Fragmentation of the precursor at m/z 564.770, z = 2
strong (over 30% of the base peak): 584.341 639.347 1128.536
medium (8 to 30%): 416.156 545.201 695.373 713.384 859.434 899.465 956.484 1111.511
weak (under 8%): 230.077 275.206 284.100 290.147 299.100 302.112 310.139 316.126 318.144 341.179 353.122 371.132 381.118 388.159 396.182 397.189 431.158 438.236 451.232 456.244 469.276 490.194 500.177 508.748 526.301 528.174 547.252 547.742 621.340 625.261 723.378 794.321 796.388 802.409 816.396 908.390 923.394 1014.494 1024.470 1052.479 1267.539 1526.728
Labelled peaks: {"y2": 275.206, "y5": 584.341, "y6": 713.384, "y7": 899.465, "y8": 1014.494, "b2": 230.077, "b3": 416.156, "b4": 545.201, "y4-H2O": 469.276, "y6-H2O": 695.373, "b4-NH3": 528.174, "a3": 388.159, "parent": 1128.536, "int(DW)": 302.112, "int(PPD)": 310.139, "int(DWE)": 431.158, "int(PPDK)": 438.236}
Proposed sequence: NDWEPPDKK
Est. probability: 0.99
Calculated mass: 1127.5247 Da
Explained intensity: 60%
Protein match: Sorbin and SH3 domain-containing protein 1 (SORBS1, Q9BX66)
Protein's organism: Homo sapiens
Precursor neutral mass: 1127.525 Da
Stretches of unproven order: P5-D7

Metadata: Organism(s): Homo sapiens. The protein sample was treated with trypsin for digestion. MS instrument: timsTOF Pro. The software merged each recognised isotope cluster into one peak at charge 1.